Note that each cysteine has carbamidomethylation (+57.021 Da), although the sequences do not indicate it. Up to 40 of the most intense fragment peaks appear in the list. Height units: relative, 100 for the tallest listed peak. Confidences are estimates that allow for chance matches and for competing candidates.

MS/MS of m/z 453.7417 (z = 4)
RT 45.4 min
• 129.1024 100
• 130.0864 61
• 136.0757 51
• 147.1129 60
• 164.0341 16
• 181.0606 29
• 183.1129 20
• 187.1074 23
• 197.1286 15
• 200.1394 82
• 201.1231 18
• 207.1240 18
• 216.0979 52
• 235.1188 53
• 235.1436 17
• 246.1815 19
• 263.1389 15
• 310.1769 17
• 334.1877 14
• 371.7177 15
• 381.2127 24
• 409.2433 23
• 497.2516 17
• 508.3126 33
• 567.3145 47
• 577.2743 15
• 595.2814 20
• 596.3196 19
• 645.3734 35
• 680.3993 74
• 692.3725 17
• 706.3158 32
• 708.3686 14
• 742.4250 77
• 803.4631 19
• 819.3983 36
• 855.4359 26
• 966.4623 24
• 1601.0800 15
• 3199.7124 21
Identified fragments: y1-H2O (129.1024); y1-NH3 (130.0864); imm. Y (136.0757); y1 (147.1129); b2 (216.0979); y2 (246.1815); internal PHV (334.1877); y6++ (371.7177); y3 (409.2433); internal PHVY (497.2516); y4 (508.3126); internal PHVYV (596.3196); y5 (645.3734); y6 (742.4250)
Likeliest peptide: SQLGEHSALFPHVYVK, 90%
Chemical formula: C84H126N22O23; Monoisotopic mass: 1810.9366 Da; Error: +0.6 ppm; Matched intensity: 45%; Backbone bonds with an ion: 7 of 15; Organism: Schistosoma mansoni; Residues whose order the peaks leave open: S1-Q2, L3-F10

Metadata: The sample derives from Schistosoma mansoni. Experimental condition: material: esophageal fragment; time: adult, 45 days after mouse infection. The digestion used trypsin.